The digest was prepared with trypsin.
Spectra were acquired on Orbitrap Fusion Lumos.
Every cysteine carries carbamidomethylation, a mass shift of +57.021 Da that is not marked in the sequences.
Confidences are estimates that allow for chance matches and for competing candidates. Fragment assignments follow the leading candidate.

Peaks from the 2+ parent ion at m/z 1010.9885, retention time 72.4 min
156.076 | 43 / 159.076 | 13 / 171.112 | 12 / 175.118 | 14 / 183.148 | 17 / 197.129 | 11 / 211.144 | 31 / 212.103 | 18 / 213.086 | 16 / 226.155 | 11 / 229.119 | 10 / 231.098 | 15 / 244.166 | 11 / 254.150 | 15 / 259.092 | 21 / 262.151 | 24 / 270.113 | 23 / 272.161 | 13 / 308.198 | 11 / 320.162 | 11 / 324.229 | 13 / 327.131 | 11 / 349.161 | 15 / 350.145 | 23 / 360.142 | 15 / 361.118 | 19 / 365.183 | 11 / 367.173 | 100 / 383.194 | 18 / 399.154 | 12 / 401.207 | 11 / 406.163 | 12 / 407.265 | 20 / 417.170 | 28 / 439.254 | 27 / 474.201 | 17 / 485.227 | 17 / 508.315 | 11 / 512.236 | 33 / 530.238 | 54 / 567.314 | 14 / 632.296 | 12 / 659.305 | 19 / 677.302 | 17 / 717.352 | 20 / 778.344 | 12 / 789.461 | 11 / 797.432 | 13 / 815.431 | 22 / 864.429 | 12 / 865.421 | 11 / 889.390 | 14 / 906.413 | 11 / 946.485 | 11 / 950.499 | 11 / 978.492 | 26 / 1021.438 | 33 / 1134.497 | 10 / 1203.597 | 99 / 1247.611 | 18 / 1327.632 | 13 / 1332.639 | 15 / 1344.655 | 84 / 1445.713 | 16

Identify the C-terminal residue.
Histidine (H).

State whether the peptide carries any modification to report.
No modifications to list.

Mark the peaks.
156.076 is y1 +H; 367.173 is y3 +PN; 778.344 is y6 +TFY; 906.413 is y7 +Q; 1021.438 is y8 +D; 1247.611 is y10 +LI; 171.112 is b2 +LG; 272.161 is b3 +T; 401.207 is b4 +E; 530.238 is b5 +E; 677.302 is b6 +F; 1344.655 is b12; 349.161 is y3-H2O; 350.145 is y3-NH3; 889.390 is y7-NH3; 254.150 is b3-H2O; 383.194 is b4-H2O; 512.236 is b5-H2O; 659.305 is b6-H2O; 1327.632 is b12-NH3; 244.166 is a3; 159.076 is int GT; 183.148 is int PL-CO; 211.144 is int PL; 212.103 is int PN; 213.086 is int TE-H2O; 229.119 is int ID; 231.098 is int TE; 259.092 is int EE; 324.229 is int PLI; 360.142 is int TEE; 406.163 is int EEF; 439.254 is int PLID; 567.314 is int PLIDQ

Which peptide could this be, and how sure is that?
LGTEEFPLIDQTFYPNH
Confidence: 99%
Other possibilities: n/a